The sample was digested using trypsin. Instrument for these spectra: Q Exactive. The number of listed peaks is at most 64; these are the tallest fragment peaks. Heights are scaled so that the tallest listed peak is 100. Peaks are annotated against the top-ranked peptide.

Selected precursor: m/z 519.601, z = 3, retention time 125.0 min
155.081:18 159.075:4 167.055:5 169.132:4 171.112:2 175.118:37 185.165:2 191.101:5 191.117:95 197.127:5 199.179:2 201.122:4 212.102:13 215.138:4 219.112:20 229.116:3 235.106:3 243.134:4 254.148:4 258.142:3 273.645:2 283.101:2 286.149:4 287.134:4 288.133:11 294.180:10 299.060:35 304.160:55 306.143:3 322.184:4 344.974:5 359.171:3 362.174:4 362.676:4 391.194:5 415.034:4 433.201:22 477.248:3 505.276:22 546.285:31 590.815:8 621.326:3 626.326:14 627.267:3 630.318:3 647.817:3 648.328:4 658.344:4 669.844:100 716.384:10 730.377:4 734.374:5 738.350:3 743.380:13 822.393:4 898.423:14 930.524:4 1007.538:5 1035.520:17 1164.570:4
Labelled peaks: 159.075 (int SA); 171.112 (int AV); 175.118 (y1+); 191.117 (a2+); 197.127 (int LT-H2O); 215.138 (int LT); 219.112 (b2+); 235.106 (int FS); 243.134 (int IE); 258.142 (int SAV); 273.645 (y4++); 286.149 (y2-H2O+); 287.134 (y2-NH3+); 288.133 (b3-H2O+); 304.160 (y2+); 306.143 (b3+); 359.171 (b4-H2O+); 433.201 (y3+); 546.285 (y4+); 590.815 (y10++); 626.326 (y11++); 627.267 (b6+); 669.844 (y12++); 716.384 (y6+); 734.374 (y13-H2O++); 743.380 (y13++); 898.423 (b9+); 930.524 (y8+)
Hits:
#1 AFSAVELTGIIEER with a sodium ion in place of a proton (+21.982 Da) (unlocalised)	0.90